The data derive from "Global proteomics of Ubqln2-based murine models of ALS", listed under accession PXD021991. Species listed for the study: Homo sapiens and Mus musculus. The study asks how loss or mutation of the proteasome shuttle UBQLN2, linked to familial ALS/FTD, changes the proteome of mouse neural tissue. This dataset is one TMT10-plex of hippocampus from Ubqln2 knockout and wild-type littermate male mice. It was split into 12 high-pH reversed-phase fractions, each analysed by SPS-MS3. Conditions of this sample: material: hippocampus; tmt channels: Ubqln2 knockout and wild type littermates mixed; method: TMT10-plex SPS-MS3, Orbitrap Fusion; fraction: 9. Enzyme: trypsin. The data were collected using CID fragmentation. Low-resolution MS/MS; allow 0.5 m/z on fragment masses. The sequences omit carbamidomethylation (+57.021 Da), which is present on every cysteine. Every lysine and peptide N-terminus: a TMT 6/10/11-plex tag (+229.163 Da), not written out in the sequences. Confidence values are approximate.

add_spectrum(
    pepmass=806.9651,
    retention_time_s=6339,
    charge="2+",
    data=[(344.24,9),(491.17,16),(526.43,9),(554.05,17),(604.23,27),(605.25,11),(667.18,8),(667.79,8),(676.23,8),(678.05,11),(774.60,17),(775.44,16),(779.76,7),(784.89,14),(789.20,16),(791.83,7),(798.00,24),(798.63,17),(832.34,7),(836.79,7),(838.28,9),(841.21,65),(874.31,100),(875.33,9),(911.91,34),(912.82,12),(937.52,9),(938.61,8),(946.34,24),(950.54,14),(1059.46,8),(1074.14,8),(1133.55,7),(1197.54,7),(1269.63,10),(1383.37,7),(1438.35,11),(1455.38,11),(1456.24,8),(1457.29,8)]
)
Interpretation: GGPILGNVTISAER
P(correct): 90%
Modified residues: only the fixed ones | Mass error: +0.6 ppm | Protein: Mitotic-spindle organizing protein 2 (Mzt2, Q9CQ25) | Taxon: Mus musculus | Precursor neutral mass: 1611.916 Da
Assignments: 344.24 [b2], 526.43 [a4], 554.05 [b4], 667.18 [b5], 676.23 [y6], 798.00 [parent-H2O^2+], 838.28 [b7], 937.52 [b8], 946.34 [y9], 1059.46 [y10], 1133.55 [b10-H2O], 1269.63 [y12]